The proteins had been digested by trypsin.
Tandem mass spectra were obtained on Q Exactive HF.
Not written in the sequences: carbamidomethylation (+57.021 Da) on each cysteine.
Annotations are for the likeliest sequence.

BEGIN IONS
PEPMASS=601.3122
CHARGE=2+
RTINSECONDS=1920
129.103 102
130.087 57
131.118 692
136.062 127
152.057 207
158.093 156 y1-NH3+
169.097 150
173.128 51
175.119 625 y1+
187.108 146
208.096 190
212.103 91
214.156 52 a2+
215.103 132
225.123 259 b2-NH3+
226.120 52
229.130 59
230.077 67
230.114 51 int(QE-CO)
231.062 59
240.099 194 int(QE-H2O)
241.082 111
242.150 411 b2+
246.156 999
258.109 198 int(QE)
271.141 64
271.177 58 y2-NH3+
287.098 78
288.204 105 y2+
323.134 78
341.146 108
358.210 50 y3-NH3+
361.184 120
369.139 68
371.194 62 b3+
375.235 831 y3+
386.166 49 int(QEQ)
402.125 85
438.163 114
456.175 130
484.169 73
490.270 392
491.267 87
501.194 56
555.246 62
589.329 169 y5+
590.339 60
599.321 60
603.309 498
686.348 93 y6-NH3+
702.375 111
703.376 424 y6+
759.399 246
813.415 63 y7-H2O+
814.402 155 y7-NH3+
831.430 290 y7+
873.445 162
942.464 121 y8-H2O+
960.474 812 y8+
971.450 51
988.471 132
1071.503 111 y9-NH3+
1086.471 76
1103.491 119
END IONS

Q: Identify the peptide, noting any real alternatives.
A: LQEQNVDSLR (high, 99%)
Likely also present: VDDNGVIEDAR, charge 2, m/z 601.79; its peaks: b2+ 215.103, y2+ 246.156, y3+ 361.184, b5+ 501.194, y5+ 603.309, y6+ 702.375, y7+ 759.399, y8+ 873.445, y9+ 988.471, y10+ 1103.491